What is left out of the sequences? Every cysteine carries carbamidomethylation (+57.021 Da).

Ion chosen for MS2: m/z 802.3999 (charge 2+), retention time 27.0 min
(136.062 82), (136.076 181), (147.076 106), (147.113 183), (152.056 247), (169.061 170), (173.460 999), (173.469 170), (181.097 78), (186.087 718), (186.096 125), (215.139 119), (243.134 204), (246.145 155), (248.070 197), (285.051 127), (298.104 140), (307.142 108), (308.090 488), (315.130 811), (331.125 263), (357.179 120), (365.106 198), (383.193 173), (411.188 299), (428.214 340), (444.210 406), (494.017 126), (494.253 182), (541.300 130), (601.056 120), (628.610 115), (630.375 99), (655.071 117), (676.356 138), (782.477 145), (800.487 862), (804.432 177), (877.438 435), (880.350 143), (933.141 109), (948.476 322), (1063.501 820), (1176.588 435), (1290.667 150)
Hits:
* ANEILDASNNTGASVK: very strong
Mods: none
Formula: C65H110N20O27
Calculated monoisotopic mass: 1602.7849 Da
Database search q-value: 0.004
Observed mass: 1602.785 Da
Peaks accounted for:
| m/z | ion |
|---|---|
| 147.11 | y1 |
| 676.36 | y7 |
| 877.44 | y9 |
| 948.48 | y10 |
| 1063.50 | y11 |
| 1176.59 | y12 |
| 186.09 | b2 |
| 315.13 | b3 |
| 428.21 | b4 |
| 541.30 | b5 |
| 169.06 | b2-NH3 |
| 298.10 | b3-NH3 |
| 411.19 | b4-NH3 |
| 215.14 | internal EI-CO |
| 243.13 | internal EI |
| 357.18 | internal NEI |

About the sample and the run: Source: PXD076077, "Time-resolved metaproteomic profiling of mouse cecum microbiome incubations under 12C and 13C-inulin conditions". Cecal microbial cells incubated anaerobically at 37 °C in 10-fold diluted Gifu medium with 4 g/l inulin or U-13C-inulin; proteins trypsin-digested; label-free DDA LC-MS/MS on Orbitrap Fusion. The peptides come from proteins digested with trypsin. MS instrument: Orbitrap Fusion | fragmentation: HCD.